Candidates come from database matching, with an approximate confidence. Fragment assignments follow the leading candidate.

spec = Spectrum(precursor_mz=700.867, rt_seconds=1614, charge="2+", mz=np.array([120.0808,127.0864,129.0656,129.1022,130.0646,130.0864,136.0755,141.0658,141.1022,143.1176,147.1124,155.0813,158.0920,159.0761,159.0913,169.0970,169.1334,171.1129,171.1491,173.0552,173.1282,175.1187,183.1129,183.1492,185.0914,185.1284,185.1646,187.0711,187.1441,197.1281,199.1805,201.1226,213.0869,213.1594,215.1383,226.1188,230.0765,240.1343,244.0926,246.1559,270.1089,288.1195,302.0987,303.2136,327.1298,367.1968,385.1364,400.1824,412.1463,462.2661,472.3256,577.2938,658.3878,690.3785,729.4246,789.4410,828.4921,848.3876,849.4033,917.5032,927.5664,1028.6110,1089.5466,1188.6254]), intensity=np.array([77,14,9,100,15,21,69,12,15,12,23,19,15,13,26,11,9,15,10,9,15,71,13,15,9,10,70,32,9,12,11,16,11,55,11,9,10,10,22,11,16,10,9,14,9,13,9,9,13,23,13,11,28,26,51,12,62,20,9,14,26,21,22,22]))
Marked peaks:
* 175.12 = y1 +R
* 246.16 = y2 +A
* 472.33 = y4 +LI
* 658.39 = y6 +GE
* 729.42 = y7 +A
* 828.49 = y8 +V
* 927.57 = y9 +V
* 1028.61 = y10 +T
* 187.07 = b2 +AD
* 244.09 = b3 +G
* 158.09 = y1-NH3
* 159.08 = a2
* 270.11 = int GET-H2O
* 288.12 = int GET
* 302.10 = int DGE
Top hit: ADGETVVAGELIAR
Chance of being right: 0.90
Calculated mass: 1399.7307 Da
Cleavages seen: 10 of 13
Neutral mass: 1399.719 Da
Residues whose order the peaks leave open: A1-D2, G9-E10

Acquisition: Sample conditions: organism: polyphosphate accumulating organism enrichment (Ca. Accumulibacter, Dechloromonas); material: extracellular polymeric substances of enrichment biomass; treatment: 13C-acetate labelling; medium: mineral medium with acetate and yeast extract; setting: anaerobic-aerobic sequencing batch reactor, end of aerobic phase; extract: alkaline EPS extraction (0.1 M NaOH, 80 °C). The protease used was trypsin. The spectra come from Q Exactive, and fragmentation was by HCD.